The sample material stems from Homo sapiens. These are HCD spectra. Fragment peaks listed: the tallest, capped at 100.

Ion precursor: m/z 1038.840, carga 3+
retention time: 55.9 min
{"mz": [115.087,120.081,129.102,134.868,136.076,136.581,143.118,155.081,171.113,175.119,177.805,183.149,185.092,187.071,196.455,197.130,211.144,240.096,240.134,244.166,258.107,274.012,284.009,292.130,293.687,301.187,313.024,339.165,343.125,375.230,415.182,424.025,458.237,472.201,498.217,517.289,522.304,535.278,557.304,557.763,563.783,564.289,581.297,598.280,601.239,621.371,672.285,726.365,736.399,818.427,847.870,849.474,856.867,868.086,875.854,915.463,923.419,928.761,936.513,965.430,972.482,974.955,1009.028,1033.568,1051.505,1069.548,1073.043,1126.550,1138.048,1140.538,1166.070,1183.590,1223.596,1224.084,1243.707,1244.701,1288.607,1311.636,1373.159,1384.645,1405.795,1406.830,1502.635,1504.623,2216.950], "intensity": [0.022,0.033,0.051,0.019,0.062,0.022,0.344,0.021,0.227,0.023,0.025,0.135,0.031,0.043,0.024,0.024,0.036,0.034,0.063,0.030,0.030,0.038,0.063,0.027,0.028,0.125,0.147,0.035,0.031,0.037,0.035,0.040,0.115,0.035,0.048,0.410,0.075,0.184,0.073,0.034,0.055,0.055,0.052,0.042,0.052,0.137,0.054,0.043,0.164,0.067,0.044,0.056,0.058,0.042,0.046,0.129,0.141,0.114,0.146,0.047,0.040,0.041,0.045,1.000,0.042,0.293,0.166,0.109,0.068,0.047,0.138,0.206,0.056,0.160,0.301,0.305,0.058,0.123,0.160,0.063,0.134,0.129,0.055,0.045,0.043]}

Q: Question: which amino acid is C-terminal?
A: R, arginine.

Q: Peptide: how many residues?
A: Length: 28 residues.

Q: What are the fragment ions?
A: [(175.119, "y1"), (375.230, "y3"), (522.304, "y4"), (621.371, "y5"), (736.399, "y6"), (849.474, "y7"), (936.513, "y8"), (1033.568, "y9"), (517.289, "y9^2"), (1243.707, "y11"), (1073.043, "y19^2"), (1166.070, "y21^2"), (1223.596, "y22^2"), (1373.159, "y25^2"), (1288.607, "b24-17^2"), (240.096, "int GEA-18"), (258.107, "int GEA"), (415.182, "int GLED"), (120.081, "F immonium"), (1244.701, "y11 isotope")]

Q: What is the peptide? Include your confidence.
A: RGRGLEDGEAGEEEEKEPLPSLDVFLSR (probable, 90%)

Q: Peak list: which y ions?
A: y1, y3, y4, y5, y6, y7, y8, y9, y11, y19, y21, y22 and y25.